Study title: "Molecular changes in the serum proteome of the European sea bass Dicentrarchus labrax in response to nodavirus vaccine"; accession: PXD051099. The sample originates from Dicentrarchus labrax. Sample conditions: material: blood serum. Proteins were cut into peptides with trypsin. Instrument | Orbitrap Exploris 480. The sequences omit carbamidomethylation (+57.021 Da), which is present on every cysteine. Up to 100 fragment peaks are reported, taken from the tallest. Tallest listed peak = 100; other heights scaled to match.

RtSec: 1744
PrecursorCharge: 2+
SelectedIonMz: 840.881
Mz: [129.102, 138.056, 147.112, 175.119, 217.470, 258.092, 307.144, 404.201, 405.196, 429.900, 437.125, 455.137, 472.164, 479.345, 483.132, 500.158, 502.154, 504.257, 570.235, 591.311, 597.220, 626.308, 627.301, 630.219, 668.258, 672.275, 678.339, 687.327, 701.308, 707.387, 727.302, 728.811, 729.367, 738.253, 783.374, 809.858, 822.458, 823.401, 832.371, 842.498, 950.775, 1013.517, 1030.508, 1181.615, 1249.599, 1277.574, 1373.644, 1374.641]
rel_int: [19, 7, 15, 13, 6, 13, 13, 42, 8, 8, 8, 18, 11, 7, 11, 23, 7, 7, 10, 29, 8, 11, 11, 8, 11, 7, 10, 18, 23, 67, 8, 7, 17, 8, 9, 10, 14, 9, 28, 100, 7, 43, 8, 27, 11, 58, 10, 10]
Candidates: {"[Gln->pyro-Glu]-QCNNPAPLRGGEPCK": "90%"}
Modified residues: cyclisation to pyroglutamate on the N-terminus; Explained intensity: 42%; Backbone bonds with an ion: 6 of 14; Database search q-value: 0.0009; Protein's organism: Dicentrarchus labrax
Annotated peaks: y1-H2O = 129.102 | y1 = 147.112 | y2 = 307.144 | y3 = 404.201 | a4 = 472.164 | b4-NH3 = 483.132 | b4 = 500.158 | y11++ = 591.311 | b5 = 597.220 | b6 = 668.258 | p-NH3++ = 832.371 | y9 = 1013.517 | y11 = 1181.615 | b12 = 1277.574 | b13 = 1374.641